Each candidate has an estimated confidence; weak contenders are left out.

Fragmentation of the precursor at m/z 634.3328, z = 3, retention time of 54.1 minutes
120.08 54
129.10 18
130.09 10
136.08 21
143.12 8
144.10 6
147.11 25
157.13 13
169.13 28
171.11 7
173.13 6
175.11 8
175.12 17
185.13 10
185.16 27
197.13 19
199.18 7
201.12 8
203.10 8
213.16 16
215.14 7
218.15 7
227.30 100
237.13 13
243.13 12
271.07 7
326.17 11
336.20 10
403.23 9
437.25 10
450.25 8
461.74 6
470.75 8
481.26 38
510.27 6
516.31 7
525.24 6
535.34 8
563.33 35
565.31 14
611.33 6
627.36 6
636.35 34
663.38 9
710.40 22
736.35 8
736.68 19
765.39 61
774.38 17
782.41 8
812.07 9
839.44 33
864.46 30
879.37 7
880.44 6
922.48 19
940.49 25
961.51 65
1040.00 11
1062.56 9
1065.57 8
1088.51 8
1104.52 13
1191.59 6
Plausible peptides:
1. VHVNLFETPVEAQYVR, probability 99%
Modifications: none
Molecular formula: C87H133N23O25
Share of listed intensity explained: 57%
Cleavages seen: 13 of 15
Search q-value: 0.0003
Cleavage: one end was not made by the enzyme
Peak assignments: imm(F) 120.08 | imm(Y) 136.08 | internal PV-CO 169.13 | y1 175.12 | internal PV 197.13 | b2 237.13 | internal PVE 326.17 | b3 336.20 | y3 437.25 | b4 450.25 | b8-H2O++ 461.74 | b8++ 470.75 | y8++ 481.26 | b9-H2O++ 510.27 | a5 535.34 | b5 563.33 | y4 565.31 | y5 636.35 | b6 710.40 | y6 765.39 | b7 839.44 | y7 864.46 | b8-H2O 922.48 | b8 940.49 | y8 961.51 | y9 1062.56 | y10 1191.59

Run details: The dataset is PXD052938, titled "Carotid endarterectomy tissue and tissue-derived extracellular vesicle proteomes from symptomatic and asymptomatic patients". This sample is of Homo sapiens origin. Tissue was pulverised and extracted in RIPA buffer. EVs were isolated by collagenase digestion, size exclusion chromatography and density gradient ultracentrifugation. Digestion used the PreOmics iST kit (Lys-C/trypsin). Label-free LC-MS/MS was run on an Orbitrap Exploris 480. Cleaved with trypsin. Measured on Orbitrap Exploris 480 (HCD).